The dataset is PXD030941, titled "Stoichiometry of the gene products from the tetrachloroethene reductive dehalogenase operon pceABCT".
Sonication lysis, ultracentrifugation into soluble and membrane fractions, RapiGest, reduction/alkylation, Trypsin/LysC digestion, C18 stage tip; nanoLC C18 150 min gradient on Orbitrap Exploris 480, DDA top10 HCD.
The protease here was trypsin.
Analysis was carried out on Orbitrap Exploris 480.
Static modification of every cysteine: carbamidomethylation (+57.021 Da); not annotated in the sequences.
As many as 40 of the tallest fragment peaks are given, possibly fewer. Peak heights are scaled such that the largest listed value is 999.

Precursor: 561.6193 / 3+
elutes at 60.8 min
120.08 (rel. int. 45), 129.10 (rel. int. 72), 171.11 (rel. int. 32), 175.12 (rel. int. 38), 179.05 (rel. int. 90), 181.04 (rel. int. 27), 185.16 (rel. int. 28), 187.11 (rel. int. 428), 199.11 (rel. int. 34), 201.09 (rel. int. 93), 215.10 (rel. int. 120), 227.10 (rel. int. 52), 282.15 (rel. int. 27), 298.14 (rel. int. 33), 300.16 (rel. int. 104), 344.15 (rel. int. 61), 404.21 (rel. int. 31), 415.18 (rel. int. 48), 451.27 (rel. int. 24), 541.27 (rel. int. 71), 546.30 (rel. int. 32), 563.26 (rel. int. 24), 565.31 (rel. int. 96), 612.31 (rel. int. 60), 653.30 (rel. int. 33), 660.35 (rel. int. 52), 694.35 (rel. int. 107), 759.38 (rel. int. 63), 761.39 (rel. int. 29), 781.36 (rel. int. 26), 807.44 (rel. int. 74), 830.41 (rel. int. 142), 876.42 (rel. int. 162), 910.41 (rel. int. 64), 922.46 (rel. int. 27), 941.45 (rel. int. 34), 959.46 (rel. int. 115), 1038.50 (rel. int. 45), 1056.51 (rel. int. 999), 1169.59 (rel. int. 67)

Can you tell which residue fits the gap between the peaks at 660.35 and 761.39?
gap=101.04; residue=threonine (T); residue mass=101.05

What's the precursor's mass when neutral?
Neutral mass: 1681.836 Da; formula: (m/z − 1.00728) × 3.

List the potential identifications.
FRIENTDLENYIR
Probability: 99%

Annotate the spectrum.
175.12	y1+
451.27	y3+
565.31	y4+
694.35	y5+
807.44	y6+
922.46	y7+
546.30	b4+
660.35	b5+
761.39	b6+
876.42	b7+
120.08	immonium F

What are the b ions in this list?
b4, b5, b6 and b7.